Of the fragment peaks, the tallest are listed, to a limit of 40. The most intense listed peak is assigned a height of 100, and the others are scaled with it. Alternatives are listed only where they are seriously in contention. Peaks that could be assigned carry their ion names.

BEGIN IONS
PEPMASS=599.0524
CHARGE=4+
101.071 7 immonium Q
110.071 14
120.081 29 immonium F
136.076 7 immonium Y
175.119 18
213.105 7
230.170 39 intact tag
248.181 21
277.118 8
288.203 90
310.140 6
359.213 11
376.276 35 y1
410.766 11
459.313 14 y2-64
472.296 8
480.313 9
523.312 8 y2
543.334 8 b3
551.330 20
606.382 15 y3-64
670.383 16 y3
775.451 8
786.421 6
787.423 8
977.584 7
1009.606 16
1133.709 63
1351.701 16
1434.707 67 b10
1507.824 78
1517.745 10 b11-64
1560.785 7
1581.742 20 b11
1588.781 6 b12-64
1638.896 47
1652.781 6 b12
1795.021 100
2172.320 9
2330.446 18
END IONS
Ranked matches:
  [TMT6plex]-LAEQAERYEDM[Oxidation]AAFM[Oxidation]K[TMT6plex]	0.90
Mods: a TMT 6/10/11-plex tag on the N-terminus, oxidation on M11, oxidation on M15 and a TMT 6/10/11-plex tag on K16; Error: -0.2 ppm; Explained intensity: 32%; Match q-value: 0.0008; Protein: 14-3-3 protein sigma (SFN, P31947); Precursor neutral mass: 2392.180 Da

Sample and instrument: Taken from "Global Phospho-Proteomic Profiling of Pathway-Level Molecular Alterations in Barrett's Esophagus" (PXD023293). Biological source: Homo sapiens. Sample details: material: esophageal biopsy; multiplexed: Barrett's esophagus, paired adjacent normal and non-Barrett's control biopsies. Protein cleavage by trypsin. Run on Q Exactive HF-X. The software merged each recognised isotope cluster into one peak at charge 1.